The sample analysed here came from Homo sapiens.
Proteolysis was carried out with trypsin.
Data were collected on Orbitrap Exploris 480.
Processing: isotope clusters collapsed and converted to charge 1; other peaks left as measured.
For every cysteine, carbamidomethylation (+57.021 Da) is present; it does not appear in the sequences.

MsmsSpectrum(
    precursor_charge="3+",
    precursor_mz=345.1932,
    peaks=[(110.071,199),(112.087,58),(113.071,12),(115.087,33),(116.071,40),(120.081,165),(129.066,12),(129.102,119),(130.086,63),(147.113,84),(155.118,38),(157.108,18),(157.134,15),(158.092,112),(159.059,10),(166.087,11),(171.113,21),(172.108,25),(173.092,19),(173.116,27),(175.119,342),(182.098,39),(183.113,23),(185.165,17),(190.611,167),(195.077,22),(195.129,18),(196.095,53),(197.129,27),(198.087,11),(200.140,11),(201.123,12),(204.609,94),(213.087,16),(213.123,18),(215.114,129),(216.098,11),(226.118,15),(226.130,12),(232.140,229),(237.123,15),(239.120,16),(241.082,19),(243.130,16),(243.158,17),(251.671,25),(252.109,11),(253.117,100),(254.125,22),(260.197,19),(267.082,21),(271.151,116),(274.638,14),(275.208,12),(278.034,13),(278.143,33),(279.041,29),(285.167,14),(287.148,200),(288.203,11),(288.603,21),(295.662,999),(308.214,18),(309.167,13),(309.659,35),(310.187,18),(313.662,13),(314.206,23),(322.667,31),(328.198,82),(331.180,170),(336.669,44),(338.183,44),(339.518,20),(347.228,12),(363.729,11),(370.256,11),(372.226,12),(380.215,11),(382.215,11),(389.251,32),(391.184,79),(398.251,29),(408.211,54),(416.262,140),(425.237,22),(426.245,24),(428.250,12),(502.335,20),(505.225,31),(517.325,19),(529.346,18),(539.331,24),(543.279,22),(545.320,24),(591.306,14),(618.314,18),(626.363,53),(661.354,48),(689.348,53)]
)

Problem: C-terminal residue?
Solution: Arginine, R.

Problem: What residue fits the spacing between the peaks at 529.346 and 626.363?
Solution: That is a gap of 97.017, so it matches asparagine (N) with ammonia loss (residue mass 97.016).

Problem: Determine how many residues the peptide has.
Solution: Residues: 9.

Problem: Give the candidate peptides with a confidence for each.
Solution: RNHN[Ammonia-loss]LALGR (90%)

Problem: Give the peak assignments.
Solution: {"110.071": "imm. H", "112.087": "imm. R-NH3", "157.108": "y1-H2O", "158.092": "y1-NH3", "173.116": "y3²⁺", "175.119": "y1", "196.095": "b3-NH3²⁺", "204.609": "b3²⁺", "215.114": "y2-NH3", "232.140": "y2", "243.158": "a2", "253.117": "b4²⁺", "254.125": "b2-NH3", "271.151": "b2", "309.659": "b5²⁺", "328.198": "y3-NH3", "339.518": "parent-NH3³⁺", "380.215": "a3", "382.215": "y7²⁺", "391.184": "b3-NH3", "398.251": "y4-H2O", "408.211": "b3", "416.262": "y4", "505.225": "b4", "529.346": "y5", "618.314": "b5", "626.363": "y6", "661.354": "a6", "689.348": "b6"}

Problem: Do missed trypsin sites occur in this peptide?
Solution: Yes, 1: after R1.